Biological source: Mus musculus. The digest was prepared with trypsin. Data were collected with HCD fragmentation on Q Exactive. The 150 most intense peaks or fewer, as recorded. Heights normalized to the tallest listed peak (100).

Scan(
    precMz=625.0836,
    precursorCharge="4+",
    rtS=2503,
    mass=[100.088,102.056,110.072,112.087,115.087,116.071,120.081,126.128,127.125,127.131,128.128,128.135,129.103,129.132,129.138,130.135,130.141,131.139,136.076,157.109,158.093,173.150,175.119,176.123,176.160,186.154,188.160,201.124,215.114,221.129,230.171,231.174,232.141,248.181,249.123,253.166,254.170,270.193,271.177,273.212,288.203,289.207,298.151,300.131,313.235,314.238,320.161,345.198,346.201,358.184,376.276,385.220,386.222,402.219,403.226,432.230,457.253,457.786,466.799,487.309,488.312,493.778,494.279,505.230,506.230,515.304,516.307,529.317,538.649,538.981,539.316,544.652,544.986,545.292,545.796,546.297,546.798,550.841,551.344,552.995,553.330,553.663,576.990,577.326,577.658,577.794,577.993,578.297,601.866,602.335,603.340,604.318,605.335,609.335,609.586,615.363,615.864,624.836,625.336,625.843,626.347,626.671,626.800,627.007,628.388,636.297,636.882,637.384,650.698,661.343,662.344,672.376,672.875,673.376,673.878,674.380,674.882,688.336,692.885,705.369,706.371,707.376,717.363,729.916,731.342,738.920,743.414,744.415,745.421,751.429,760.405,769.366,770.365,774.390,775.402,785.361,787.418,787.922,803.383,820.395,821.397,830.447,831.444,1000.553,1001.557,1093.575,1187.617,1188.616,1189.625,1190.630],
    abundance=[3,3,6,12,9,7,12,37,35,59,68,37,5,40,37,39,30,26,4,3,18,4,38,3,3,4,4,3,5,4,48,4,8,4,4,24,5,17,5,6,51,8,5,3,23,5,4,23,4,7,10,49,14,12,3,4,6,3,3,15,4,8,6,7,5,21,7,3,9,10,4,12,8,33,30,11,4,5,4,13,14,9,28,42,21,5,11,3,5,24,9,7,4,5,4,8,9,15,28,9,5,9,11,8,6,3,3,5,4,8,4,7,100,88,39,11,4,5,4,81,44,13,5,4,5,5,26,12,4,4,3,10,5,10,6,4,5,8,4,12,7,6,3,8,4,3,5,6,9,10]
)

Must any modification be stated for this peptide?
Yes, the peptide bears a TMT 6/10/11-plex tag on the N-terminus, a TMT 6/10/11-plex tag on K6 and oxidation on M16.

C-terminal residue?
Arginine, R.

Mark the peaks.
175.12 (y1) | 232.14 (y2) | 769.37 (y7) | 345.20 (b1) | 402.22 (b2) | 515.30 (b3) | 628.39 (b4) | 743.41 (b5) | 550.84 (b6^2) | 615.36 (b7^2) | 672.88 (b8^2) | 538.65 (b10^3) | 576.99 (b11^3) | 157.11 (y1-H2O) | 158.09 (y1-NH3) | 215.11 (y2-NH3) | 457.25 (y5-CH4SO) | 604.32 (y6-CH4SO) | 705.37 (y7-CH4SO) | 820.40 (y8-CH4SO) | 487.31 (a3) | 320.16 (int TFA) | 385.22 (int DLR) | 602.34 (int DK(+229.16)E) | 717.36 (int DK(+229.16)ED) | 102.06 (Imm-E) | 112.09 (Imm-R-NH3) | 120.08 (Imm-F) | 230.17 (intact tag) | 126.13 (reporter ion) | 127.13 (reporter ion) | 127.13 (reporter ion) | 128.13 (reporter ion) | 128.14 (reporter ion) | 129.13 (reporter ion) | 129.14 (reporter ion) | 130.14 (reporter ion) | 130.14 (reporter ion) | 131.14 (reporter ion) | 176.12 (y1 iso1) | 231.17 (intact tag iso1) | 346.20 (b1 iso1) | 386.22 (int DLR iso1) | 403.23 (b2 iso1) | 488.31 (a3 iso1) | 516.31 (b3 iso1) | 538.98 (b10^3 iso1) | 539.32 (b10^3 iso2) | 551.34 (b6^2 iso1) | 577.33 (b11^3 iso1) | 577.66 (b11^3 iso2) | 577.99 (b11^3 iso3) | 603.34 (int DK(+229.16)E iso1) | 615.86 (b7^2 iso1) | 673.38 (b8^2 iso1) | 673.88 (b8^2 iso2) | 674.38 (b8^2 iso3) | 706.37 (y7-CH4SO iso1) | 707.38 (y7-CH4SO iso2) | 744.42 (b5 iso1) | 745.42 (b5 iso2) | 770.37 (y7 iso1) | 821.40 (y8-CH4SO iso1)

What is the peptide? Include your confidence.
(+229.16)-DGIIDK(+229.16)EDLRDTFAAM(+15.99)GR (99%)

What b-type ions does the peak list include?
b1, b2, b3, b4, b5, b6, b7, b8, b10 and b11.

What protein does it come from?
Myosin regulatory light chain 11 (Myl11, P97457), residues 42 to 59 (not unique: other genes encoding it, 1).

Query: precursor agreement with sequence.
The calculated m/z equals 625.0835; accordingly, the error equals +0.2 ppm.